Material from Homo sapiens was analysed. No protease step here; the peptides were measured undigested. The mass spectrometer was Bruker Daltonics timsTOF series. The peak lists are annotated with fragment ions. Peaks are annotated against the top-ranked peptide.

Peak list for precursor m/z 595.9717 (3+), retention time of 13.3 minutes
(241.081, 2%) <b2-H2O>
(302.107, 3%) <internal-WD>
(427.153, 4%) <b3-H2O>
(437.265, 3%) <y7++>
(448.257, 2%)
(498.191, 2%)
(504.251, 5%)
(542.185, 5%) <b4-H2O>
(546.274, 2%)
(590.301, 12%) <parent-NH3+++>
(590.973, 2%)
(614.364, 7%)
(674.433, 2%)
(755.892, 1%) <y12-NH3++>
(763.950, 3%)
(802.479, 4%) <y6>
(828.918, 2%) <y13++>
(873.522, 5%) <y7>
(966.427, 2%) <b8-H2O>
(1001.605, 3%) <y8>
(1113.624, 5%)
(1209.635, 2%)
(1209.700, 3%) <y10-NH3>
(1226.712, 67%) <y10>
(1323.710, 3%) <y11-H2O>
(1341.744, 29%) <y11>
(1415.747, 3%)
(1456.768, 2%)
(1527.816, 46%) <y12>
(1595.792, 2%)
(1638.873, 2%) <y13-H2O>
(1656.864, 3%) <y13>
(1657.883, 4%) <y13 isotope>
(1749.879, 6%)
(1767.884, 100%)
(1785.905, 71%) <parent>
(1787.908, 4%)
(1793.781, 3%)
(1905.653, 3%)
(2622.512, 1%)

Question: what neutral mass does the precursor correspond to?
Applying (m/z − 1.00728) × 3 yields 1784.893 Da.

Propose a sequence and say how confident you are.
{"EEWDPQKAEEKRKL": 0.99}

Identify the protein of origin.
Sperm-associated antigen 7 (SPAG7, O75391), residues 125 to 138.

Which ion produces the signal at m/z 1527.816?
It is y12 at m/z 1527.816: the last 12 residues (WDPQKAEEKRKL), charge 1+.